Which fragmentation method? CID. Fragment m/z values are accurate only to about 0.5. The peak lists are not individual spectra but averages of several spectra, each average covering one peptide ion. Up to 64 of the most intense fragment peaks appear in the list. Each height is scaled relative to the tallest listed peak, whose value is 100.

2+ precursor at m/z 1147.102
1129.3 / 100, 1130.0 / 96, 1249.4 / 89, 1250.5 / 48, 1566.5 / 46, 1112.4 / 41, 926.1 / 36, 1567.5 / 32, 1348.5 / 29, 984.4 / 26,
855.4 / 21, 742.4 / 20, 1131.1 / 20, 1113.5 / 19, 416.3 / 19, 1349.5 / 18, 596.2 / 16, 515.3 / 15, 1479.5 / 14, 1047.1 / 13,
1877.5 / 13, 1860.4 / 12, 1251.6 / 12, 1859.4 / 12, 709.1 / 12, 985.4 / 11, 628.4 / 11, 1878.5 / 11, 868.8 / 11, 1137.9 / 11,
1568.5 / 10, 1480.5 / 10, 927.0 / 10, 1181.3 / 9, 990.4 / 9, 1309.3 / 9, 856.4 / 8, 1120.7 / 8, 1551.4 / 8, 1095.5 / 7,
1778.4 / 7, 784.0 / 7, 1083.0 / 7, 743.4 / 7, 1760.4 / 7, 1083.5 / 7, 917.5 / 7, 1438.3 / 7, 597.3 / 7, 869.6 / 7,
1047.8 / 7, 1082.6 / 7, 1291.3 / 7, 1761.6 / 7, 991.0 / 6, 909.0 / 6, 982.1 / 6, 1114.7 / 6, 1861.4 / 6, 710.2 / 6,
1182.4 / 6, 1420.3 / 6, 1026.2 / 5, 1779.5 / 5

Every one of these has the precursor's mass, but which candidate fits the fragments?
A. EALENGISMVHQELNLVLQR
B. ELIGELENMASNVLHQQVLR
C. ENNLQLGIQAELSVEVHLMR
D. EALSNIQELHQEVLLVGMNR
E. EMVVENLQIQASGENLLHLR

Answer: A (EALENGISMVHQELNLVLQR).

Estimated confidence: 0.99
Fragment matches:
  416.3 y3
  515.3 y4
  628.4 y5
  742.4 y6
  855.4 y7
  984.4 y8
  1112.4 y9
  1249.4 y10
  1348.5 y11
  1479.5 y12
  1566.5 y13
  784.0 y13++
  868.8 y15++
  926.1 y16++
  990.4 y17++
  1047.1 y18++
  1082.6 y19++
  1181.3 b11
  1309.3 b12
  1438.3 b13
  1551.4 b14
  1877.5 b17
  1095.5 y9-NH3
  596.2 b6-H2O
  709.1 b7-H2O
  1026.2 b10-H2O
  1291.3 b12-H2O
  1420.3 b13-H2O
  1137.9 parent-H2O++
  597.3 b6-H2O isotope
  743.4 y6 isotope
  856.4 y7 isotope
  985.4 y8 isotope
  1113.5 y9 isotope
  1182.4 b11 isotope
  1250.5 y10 isotope
  1349.5 y11 isotope
  1480.5 y12 isotope
  1567.5 y13 isotope
  1878.5 b17 isotope